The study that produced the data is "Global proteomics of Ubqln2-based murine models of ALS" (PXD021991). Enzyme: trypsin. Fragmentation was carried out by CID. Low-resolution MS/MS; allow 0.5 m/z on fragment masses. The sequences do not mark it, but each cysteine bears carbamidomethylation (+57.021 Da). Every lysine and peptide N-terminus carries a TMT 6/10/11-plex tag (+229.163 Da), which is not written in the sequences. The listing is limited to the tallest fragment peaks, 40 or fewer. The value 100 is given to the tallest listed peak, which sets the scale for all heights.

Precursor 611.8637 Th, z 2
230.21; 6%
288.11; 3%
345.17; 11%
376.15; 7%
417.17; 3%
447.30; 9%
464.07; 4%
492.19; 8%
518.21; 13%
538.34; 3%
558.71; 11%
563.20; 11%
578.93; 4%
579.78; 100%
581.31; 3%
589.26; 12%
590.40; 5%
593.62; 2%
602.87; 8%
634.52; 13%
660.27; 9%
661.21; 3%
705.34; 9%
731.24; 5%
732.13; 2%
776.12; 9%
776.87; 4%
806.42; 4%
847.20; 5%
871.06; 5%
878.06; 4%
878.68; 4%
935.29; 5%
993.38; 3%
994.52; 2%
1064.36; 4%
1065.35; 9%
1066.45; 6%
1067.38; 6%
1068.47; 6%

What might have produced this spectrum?
DFAAAAAK, 0.99

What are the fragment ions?
ion	m/z
y3	518.21
y4	589.26
b1	345.17
b3	563.20
y5	660.27
b5	705.34
y2	447.30
b6	776.12
b2	492.19
parent-H2O^2	602.87
y1	376.15
y6	731.24
b7	847.20
y4 iso1	590.40
a2	464.07
y5 iso1	661.21
y6 iso1	732.13

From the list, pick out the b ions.
b1, b2, b3, b5, b6 and b7.

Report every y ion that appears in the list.
y1, y2, y3, y4, y5 and y6.

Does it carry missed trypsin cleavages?
Count: 0.

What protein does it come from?
Band 4.1-like protein 3 (Epb41l3, Q9WV92, Mus musculus), residues 76 to 83; it is shared, with other genes numbering 1.